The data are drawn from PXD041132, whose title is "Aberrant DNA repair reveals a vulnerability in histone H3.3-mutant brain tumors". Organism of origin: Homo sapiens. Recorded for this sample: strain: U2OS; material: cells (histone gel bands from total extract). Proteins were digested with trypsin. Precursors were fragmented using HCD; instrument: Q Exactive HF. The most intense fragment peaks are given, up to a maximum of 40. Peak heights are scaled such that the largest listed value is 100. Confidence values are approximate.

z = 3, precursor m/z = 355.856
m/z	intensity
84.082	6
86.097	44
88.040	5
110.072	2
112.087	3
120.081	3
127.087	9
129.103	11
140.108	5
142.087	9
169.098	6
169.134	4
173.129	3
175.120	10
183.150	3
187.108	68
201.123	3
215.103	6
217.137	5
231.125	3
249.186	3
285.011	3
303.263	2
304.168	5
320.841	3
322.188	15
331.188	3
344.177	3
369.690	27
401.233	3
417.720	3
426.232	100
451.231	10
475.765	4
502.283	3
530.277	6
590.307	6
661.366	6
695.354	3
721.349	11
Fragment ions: y(6)^2+ 426.232, a(2) 187.108, Imm-L/I 86.097, y(5)^2+ 369.690, y(2) 322.188, y(5)-NH3 721.349, y(3) 451.231, y(1) 175.120, int IMRE 530.277, y(4)-NH3 590.307, b(2) 215.103, a(1) 88.040, y(4)^2+ 304.168, y(7)^2+ 475.765, Imm-R-NH3 112.087, Imm-F 120.081, y(6)-NH3^2+ 417.720, int IMR 401.233
Peptide candidates:
#1 DVIMREFR: 0.99
Explained intensity: 77%
Backbone bonds with an ion: 7 of 7
Stretches of unproven order: none